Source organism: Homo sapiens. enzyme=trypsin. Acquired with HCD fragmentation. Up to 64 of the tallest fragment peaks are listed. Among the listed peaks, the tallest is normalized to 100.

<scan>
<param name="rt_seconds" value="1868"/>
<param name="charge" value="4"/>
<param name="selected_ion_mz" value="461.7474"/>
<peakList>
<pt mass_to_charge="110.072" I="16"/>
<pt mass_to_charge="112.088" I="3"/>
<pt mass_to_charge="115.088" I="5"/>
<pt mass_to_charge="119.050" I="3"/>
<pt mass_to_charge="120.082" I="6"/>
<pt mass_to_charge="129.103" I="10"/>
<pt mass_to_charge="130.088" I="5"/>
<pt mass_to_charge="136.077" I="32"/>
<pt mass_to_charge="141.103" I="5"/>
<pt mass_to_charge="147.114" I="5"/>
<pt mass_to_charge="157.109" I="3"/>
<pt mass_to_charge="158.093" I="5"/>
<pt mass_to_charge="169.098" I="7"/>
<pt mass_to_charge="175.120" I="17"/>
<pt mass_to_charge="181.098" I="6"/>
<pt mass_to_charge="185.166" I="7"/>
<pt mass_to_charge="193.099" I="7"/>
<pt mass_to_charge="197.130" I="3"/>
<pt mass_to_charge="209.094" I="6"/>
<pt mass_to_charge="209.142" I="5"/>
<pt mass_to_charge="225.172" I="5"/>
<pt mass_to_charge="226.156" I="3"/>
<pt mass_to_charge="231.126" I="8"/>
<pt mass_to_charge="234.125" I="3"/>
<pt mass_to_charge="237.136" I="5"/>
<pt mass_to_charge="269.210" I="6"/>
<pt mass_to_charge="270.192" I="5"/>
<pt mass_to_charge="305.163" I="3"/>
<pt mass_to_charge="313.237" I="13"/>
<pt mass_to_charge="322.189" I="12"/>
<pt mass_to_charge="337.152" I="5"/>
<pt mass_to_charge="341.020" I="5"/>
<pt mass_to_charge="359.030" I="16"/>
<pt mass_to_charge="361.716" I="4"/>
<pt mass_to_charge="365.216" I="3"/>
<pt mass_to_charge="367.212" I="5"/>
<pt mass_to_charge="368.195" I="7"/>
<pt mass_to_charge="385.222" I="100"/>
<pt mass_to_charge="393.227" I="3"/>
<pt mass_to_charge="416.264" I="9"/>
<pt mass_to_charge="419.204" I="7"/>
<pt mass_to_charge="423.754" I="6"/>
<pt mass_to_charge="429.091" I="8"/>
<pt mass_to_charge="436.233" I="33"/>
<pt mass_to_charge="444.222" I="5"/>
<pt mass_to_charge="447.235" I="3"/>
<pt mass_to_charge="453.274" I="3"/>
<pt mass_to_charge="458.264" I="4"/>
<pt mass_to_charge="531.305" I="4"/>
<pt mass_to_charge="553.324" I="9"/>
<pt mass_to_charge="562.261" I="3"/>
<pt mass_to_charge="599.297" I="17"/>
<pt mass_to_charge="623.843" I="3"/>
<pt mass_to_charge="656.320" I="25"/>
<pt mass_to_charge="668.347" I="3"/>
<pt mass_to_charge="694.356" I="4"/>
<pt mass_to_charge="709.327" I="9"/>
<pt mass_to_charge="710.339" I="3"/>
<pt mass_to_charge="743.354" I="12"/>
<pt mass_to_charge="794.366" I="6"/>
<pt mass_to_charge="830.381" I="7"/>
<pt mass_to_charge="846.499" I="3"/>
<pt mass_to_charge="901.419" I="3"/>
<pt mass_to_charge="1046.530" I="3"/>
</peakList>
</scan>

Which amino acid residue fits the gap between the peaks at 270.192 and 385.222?
The match is aspartate (D): gap 115.030, residue mass 115.027.

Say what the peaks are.
175.120: y_1+, 322.189: y_2+, 436.233: y_3+, 599.297: y_4+, 656.320: y_5+, 743.354: y_6+, 830.381: y_7+, 901.419: y_8+, 270.192: b_2+, 385.222: b_3+, 846.499: b_7+, 423.754: b_7++, 157.109: y_1-H2O+, 158.093: y_1-NH3+, 305.163: y_2-NH3+, 419.204: y_3-NH3+, 367.212: b_3-H2O+, 368.195: b_3-NH3+, 365.216: b_6-H2O++, 141.103: internal-PA-CO, 169.098: internal-PA, 197.130: internal-VP, 209.142: internal-HV-CO, 226.156: internal-PK, 237.136: internal-HV, 110.072: imm. H, 112.088: imm. R-NH3, 120.082: imm. F, 136.077: imm. Y

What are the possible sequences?
RLDPKHVPASSGYNFR - confident

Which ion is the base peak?
The peak at m/z 385.222 is the ion b_3+, which here means the first 3 residues (RLD), charge 1+.

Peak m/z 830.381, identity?
m/z 830.381 corresponds to y_7+, i.e. the last 7 residues (SSGYNFR), charge 1+.

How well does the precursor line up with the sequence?
Theoretical m/z = 461.7445, thus error = +6.3 ppm.